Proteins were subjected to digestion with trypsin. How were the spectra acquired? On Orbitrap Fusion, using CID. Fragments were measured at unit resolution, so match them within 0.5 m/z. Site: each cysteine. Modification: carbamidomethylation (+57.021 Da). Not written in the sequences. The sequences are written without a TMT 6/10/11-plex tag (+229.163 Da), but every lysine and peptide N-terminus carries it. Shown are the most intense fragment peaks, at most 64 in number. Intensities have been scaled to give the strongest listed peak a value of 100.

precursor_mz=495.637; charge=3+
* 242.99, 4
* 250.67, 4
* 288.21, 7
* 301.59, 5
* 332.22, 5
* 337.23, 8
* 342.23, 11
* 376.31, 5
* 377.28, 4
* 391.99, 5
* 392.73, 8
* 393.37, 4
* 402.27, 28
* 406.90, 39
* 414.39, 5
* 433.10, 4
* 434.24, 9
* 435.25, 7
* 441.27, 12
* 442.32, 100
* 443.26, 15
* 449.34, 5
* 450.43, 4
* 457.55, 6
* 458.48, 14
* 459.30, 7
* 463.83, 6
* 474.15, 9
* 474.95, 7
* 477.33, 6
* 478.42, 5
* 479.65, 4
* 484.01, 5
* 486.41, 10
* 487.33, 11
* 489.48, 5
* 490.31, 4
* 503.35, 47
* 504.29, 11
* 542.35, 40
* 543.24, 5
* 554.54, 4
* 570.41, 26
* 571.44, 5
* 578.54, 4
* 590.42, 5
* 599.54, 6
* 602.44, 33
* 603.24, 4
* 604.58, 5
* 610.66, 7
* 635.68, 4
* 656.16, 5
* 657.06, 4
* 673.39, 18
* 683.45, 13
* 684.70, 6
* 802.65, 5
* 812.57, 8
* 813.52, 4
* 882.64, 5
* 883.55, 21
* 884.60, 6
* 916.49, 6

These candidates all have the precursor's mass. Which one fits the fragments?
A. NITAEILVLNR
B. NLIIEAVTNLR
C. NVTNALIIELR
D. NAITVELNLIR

The answer is B, NLIIEAVTNLR.

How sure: confident, 99%
Peak annotations: y2 (288.21), y6(2+) (337.23), b4(2+) (342.23), y7-18(2+) (392.73), y3 (402.27), b5(2+) (406.90), b6(2+) (442.32), y8(2+) (458.48), y4 (503.35), y4+i (504.29), b8(2+) or a3 (542.35), b3 (570.41), y5 (602.44), y6 (673.39), b4 (683.45), b5 (812.57), b5+i (813.52), b6 (883.55), b6+i (884.60)